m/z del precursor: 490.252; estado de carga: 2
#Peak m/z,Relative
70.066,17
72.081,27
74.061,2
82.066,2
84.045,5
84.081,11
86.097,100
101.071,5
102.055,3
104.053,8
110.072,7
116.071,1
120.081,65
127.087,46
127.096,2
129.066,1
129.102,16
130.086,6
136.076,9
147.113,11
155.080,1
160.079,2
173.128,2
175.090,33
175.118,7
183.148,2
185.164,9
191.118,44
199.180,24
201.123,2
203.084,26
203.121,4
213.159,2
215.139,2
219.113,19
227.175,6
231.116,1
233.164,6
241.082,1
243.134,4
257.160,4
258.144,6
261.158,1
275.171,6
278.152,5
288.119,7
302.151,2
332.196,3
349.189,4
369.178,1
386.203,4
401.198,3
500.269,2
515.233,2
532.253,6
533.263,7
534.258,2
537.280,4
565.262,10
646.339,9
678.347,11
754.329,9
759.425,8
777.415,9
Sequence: AMVITDAMK - 99%
Theoretical neutral mass: 978.4878 Da
Cleavages seen: 6 of 8
From protein: 60S ribosomal protein L13 (PANT1444_LOCUS20532, A0A7S0I4P0)
Residues: 180-188
Organism: Phaeocystis antarctica
Observed mass: 978.489 Da
Peak assignments: immonium V (72.08); immonium T (74.06); immonium K-NH3 (84.08); immonium L/I (86.10); immonium M (104.05); y1-H2O (129.10); y1-NH3 (130.09); y1 (147.11); a2 (175.09); b2 (203.08); y2 (278.15); internal TDA (288.12); b3 (302.15); y3 (349.19); y5 (565.26); y6 (678.35); y7 (777.42)

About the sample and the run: Organism(s): Phaeocystis antarctica. The protein sample was treated with trypsin for digestion. Data were collected on Q Exactive.